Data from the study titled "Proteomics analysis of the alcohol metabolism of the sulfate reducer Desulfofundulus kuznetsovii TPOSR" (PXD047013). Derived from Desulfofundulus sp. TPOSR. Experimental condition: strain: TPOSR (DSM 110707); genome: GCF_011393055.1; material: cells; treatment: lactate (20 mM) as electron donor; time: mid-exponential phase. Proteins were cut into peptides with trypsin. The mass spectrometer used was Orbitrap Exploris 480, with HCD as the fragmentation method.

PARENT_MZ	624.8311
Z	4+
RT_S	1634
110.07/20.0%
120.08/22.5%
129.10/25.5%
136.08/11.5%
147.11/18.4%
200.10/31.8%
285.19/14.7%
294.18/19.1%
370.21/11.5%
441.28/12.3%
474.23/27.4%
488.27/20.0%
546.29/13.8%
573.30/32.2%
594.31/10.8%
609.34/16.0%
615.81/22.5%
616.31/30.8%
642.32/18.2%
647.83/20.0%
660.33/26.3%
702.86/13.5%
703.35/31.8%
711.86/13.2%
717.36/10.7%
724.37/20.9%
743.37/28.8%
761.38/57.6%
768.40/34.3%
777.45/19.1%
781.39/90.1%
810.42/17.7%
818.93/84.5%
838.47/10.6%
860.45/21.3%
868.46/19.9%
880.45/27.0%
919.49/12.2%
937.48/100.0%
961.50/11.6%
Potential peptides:
#1 SR(me)E(me)TVSTATLQHNHEGLAELFK, 0.30
#2 SRETVSTATLQHNHE(me)GLAE(me)LFK, 0.05
The site of the modification is ambiguous.
Annotation (best match): 818.93 y14(2+), 768.40 y13(2+), 703.35 y12-NH3(2+), 129.10 y1-H2O, 120.08 imm. F, 860.45 b8, 110.07 imm. H, 647.83 y11(2+), 777.45 y7, 294.18 y2, 147.11 y1, 810.42 y14-NH3(2+), 546.29 y14(3+), 702.86 y12-H2O(2+), 711.86 y12(2+), 961.50 b9